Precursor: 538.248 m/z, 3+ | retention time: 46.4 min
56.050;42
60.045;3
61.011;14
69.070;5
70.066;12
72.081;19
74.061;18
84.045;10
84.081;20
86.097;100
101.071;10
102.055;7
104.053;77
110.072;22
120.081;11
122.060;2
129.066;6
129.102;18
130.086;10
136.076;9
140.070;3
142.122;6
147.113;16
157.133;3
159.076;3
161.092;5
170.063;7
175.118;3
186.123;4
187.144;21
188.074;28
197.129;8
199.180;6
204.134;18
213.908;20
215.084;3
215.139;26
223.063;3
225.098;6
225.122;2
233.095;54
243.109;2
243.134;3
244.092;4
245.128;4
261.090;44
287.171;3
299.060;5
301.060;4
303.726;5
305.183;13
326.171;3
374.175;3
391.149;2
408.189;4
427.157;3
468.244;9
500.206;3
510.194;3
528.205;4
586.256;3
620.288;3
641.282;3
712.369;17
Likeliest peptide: MEITSDSHPFYTGK
Estimated confidence: 0.99
Bonds covered: 7 of 13
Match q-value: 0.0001
From protein: Large ribosomal subunit protein bL31B (rpmE2, A0A3F3HBW7)
Protein's organism: Fructobacillus tropaeoli
Precursor neutral mass: 1611.722 Da
Explained peaks: {"immonium L/I": 86.097, "immonium M": 104.053, "a(2)": 233.095, "b(2)": 261.090, "internal IT": 215.139, "immonium H": 110.072, "internal IT-CO": 187.144, "immonium K-NH3": 84.081, "y(2)": 204.134, "y(1)++": 74.061, "y(1)-H2O": 129.102, "y(6)": 712.369, "y(1)": 147.113, "y(3)": 305.183, "immonium P": 70.066, "immonium F": 120.081, "immonium E-H2O": 84.045, "y(1)-NH3": 130.086, "immonium Y": 136.076, "y(4)": 468.244, "internal IT-H2O": 197.129, "immonium E": 102.055, "internal SH": 225.098, "internal PF": 245.128, "y(2)-H2O": 186.123, "internal PFY": 408.189, "internal EI": 243.134, "b(3)": 374.175, "immonium S": 60.045, "internal TG": 159.076, "y(11)++": 620.288, "internal SDSH": 427.157, "y(3)-H2O": 287.171, "internal TSDS": 391.149, "internal EI-H2O": 225.122}

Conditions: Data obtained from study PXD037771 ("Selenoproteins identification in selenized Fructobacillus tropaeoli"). In terms of species, the sample is from Fructobacillus tropaeoli. Recorded for this sample: strain: CRL 2034; material: cell-free extract; medium: MRSf; time: 24 h growth; extract: size-exclusion chromatography selenium peak fraction, trypsin digest. The proteins underwent trypsin digestion. Which instrument and fragmentation? Q Exactive HF and HCD.